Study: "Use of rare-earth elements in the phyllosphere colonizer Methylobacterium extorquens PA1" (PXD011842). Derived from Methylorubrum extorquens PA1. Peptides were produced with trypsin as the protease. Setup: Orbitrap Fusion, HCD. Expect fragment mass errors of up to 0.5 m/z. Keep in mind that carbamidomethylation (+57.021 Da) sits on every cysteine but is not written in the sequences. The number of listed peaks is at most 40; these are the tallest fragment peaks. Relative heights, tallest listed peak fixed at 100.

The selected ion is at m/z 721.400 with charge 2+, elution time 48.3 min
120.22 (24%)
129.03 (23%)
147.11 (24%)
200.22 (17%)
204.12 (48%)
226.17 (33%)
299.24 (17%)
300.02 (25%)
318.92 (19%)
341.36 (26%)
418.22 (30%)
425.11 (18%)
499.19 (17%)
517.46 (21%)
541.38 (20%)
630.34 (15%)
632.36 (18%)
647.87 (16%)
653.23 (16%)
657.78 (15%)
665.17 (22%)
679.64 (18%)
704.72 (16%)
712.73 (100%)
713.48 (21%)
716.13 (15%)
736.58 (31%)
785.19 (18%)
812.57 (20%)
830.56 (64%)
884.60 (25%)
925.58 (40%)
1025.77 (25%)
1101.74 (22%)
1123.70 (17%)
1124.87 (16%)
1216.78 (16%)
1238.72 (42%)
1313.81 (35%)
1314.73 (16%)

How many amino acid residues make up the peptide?
A total of 14 residues.

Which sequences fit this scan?
KPDSAIAEIVVDGK (99%)

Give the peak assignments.
147.11 (y1), 204.12 (y2), 418.22 (y4), 517.46 (y5), 630.34 (y6), 830.56 (y8), 1101.74 (y11), 1216.78 (y12), 1313.81 (y13), 657.78 (y13²⁺), 226.17 (b2), 341.36 (b3), 499.19 (b5), 812.57 (b8), 925.58 (b9), 1123.70 (b11), 1238.72 (b12), 129.03 (y1-H2O), 712.73 (precursor-H2O²⁺), 1314.73 (y13 isotope)

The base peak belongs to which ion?
That peak, m/z 712.73, is precursor-H2O²⁺: the whole peptide after loss of water.